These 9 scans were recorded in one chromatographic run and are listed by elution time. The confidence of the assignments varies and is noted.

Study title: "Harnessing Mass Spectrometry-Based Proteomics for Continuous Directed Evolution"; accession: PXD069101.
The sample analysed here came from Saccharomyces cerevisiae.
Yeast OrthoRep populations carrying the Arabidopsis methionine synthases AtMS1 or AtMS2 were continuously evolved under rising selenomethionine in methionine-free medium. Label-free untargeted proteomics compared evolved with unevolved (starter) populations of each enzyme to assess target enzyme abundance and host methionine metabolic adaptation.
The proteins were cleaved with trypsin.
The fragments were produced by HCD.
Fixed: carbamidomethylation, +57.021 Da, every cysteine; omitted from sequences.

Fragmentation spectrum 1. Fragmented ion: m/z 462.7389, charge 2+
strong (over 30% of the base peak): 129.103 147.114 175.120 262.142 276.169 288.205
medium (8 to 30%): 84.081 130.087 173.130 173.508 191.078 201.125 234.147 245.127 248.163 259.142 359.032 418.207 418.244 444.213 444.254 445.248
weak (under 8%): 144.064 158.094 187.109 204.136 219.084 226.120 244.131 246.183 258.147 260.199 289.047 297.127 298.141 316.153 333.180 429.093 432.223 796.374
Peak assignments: imm K-NH3 = 84.081 | y1-H2O = 129.103 | y1-NH3 = 130.087 | y1 = 147.114 | y2-NH3 = 187.109 | y2 = 204.136 | b5-H2O^2 = 244.131 | y8 = 796.374
Proposed sequence: KTSTSTDGK
Chance of being right: 90%
Monoisotopic mass: 923.4560 Da; Observed mass: 923.463 Da

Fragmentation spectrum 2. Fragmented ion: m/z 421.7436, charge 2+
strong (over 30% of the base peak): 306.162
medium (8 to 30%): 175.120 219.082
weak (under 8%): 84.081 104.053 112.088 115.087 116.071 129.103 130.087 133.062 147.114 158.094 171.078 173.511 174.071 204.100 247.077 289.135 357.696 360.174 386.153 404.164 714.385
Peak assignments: imm K-NH3 = 84.081 | y1-H2O = 129.103 | y1-NH3 = 130.087 | y1 = 147.114 | y8^2 = 357.696 | y8 = 714.385
Proposed sequence: KPAAEGAAK
Chance of being right: 90%
Monoisotopic mass: 841.4658 Da; Observed mass: 841.473 Da

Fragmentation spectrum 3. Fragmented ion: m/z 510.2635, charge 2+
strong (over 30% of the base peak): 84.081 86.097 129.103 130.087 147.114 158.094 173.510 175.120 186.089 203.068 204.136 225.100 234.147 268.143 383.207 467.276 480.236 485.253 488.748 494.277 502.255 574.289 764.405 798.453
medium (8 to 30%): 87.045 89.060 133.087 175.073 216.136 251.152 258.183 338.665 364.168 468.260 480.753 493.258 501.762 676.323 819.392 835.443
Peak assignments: imm K-NH3 = 84.081 | y1-H2O = 129.103 | y1-NH3 = 130.087 | y1 = 147.114 | a2 = 158.094 | b2 = 186.089 | y6-NH3 = 574.289
Proposed sequence: NAAATTGASQK
Chance of being right: 60%
Observed mass: 1018.512 Da

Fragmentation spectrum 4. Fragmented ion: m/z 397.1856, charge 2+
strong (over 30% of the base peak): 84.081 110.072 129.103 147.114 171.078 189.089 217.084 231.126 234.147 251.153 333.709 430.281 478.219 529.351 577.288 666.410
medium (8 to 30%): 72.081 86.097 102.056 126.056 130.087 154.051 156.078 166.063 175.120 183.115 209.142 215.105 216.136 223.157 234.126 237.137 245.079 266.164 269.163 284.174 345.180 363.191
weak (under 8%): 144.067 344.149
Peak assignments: imm V = 72.081 | imm K-NH3 = 84.081 | imm E = 102.056 | y1-H2O = 129.103 | y1-NH3 = 130.087 | y1 = 147.114 | a2 = 189.089 | y2-H2O = 216.136 | b2 = 217.084 | y2 = 234.147 | internal-EVD = 344.149 | y3-H2O = 345.180 | y3 = 363.191 | y4 = 478.219 | y5 = 577.288
Proposed sequence: SEVDESK
Chance of being right: 99%
Monoisotopic mass: 792.3501 Da; Observed mass: 792.357 Da

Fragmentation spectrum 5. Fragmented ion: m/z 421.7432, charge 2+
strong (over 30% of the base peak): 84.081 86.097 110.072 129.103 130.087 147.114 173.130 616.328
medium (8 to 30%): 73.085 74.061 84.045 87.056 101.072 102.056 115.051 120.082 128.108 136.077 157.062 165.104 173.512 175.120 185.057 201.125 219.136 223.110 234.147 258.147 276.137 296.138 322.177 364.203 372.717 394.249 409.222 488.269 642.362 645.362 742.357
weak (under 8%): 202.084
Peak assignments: imm T = 74.061 | imm K-NH3 = 84.081 | imm L/I = 86.097 | imm H = 110.072 | y1-H2O = 129.103 | y1-NH3 = 130.087 | y1 = 147.114 | a2 = 173.130 | b2 = 201.125 | y2 = 234.147 | b3 = 258.147 | internal-GTH = 296.138 | internal-LGTH = 409.222 | y6 = 642.362
Proposed sequence: SLGTHISK
Chance of being right: 85%
Alternatives: SIGTHLSK (10%)
Leucine and isoleucine cannot be told apart here.
Monoisotopic mass: 841.4658 Da; Observed mass: 841.472 Da

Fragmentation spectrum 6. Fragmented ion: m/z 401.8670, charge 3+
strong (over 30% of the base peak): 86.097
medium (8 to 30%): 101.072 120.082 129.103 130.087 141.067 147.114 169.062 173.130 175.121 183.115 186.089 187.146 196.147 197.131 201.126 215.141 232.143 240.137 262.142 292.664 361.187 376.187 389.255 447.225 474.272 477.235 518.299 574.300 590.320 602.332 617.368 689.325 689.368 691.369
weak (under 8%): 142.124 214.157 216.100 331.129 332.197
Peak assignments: imm L/I = 86.097 | imm Q = 101.072 | imm F = 120.082 | y1-H2O = 129.103 | y1-NH3 = 130.087 | y1 = 147.114 | b2 = 216.100 | b3 = 331.129
Proposed sequence: TNDFQSNHLK
Chance of being right: 85%
Monoisotopic mass: 1202.5680 Da; Observed mass: 1202.579 Da

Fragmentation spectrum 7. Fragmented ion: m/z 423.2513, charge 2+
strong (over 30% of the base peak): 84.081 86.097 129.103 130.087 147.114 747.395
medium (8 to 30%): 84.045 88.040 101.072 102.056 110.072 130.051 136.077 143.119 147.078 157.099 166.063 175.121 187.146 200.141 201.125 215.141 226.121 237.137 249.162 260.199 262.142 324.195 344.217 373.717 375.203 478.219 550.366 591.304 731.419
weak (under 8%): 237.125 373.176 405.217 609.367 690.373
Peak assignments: imm K-NH3 = 84.081 | imm L/I = 86.097 | imm H = 110.072 | y1-H2O = 129.103 | y1-NH3 = 130.087 | imm Y = 136.077 | y1 = 147.114 | b2 = 237.137 | y6^2 = 373.717 | y5 = 609.367
Proposed sequence: VHLSYVK
Chance of being right: 90%
Monoisotopic mass: 844.4807 Da; Observed mass: 844.488 Da

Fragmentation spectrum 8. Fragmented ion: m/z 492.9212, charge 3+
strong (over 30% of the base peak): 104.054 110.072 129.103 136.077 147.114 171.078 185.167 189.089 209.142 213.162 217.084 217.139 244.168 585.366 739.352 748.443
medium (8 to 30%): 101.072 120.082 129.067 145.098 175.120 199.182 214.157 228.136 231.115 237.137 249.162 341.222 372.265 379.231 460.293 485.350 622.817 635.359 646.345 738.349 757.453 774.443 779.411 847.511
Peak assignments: imm M = 104.054 | y1-H2O = 129.103 | y1 = 147.114 | a2 = 189.089 | b2 = 217.084 | y2 = 244.168 | y3 = 372.265 | y4 = 485.350
Proposed sequence: TDGSMDASNILKPK
Chance of being right: 90%
Monoisotopic mass: 1475.7290 Da; Observed mass: 1475.742 Da

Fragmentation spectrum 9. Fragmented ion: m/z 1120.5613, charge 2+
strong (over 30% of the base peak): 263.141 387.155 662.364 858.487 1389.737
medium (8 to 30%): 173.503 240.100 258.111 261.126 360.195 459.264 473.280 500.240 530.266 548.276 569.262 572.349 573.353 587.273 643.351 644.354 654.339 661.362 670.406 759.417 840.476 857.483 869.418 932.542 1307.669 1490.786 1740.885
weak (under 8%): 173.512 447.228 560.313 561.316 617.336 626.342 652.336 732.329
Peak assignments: b2-H2O = 240.100 | b2 = 258.111 | b3 = 387.155 | b4 = 500.240 | b5-H2O = 569.262 | b5 = 587.273 | y5 = 652.336 | b6-H2O = 732.329 | y12 = 1389.737 | y13 = 1490.786 | y15 = 1740.885
Proposed sequence: (ac)-SQEISYTPDVAELLDFDKK
Chance of being right: 90%
Monoisotopic mass: 2239.0896 Da; Observed mass: 2239.108 Da